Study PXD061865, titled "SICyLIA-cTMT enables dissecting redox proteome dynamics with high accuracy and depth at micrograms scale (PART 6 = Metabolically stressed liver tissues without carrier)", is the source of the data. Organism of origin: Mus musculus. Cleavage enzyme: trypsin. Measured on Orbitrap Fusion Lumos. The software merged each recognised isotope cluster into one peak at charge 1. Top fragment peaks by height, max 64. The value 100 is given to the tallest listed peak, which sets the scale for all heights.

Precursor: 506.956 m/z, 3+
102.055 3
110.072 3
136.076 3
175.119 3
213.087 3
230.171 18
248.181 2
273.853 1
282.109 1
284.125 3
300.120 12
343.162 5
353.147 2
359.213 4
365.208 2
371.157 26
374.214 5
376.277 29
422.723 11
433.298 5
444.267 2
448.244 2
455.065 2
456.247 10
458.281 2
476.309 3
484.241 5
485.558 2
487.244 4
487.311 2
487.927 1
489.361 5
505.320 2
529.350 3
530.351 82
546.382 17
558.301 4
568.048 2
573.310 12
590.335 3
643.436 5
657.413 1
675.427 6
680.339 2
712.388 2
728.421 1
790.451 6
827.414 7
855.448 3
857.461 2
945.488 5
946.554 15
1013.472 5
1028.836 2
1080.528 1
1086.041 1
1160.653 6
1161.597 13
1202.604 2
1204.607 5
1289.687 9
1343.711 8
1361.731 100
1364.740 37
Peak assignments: 376.277 y1 +K[+229.1629], 489.361 y2 +L, 546.382 y3 +G, 675.427 y4 +E, 790.451 y5 +N[+0.9840], 946.554 y6 +R, 1160.653 y8 +VD, 359.213 b1 +[+229.1629]-E, 458.281 b2 +V, 573.310 b3 +D, 365.208 b4++ +R, 422.723 b5++ +N[+0.9840], 487.244 b6++ +E, 657.413 y4-H2O, 712.388 b4-NH3, 827.414 b5-NH3, 1013.472 b7-NH3, 102.055 Imm-E, 230.171 intact tag
Top candidate: [+229.1629]-EVDRN[+0.9840]EGLK[+229.1629] (confidence 0.99)
Calculated mass: 1517.8455 Da | Explained intensity: 28% | Cleavages seen: 8 of 8 | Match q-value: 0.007 | Protein: Ras-related protein Rab-18 (Rab18, P35293) | Residues: 130-138 | Protein's organism: Mus musculus | Measured neutral mass: 1517.846 Da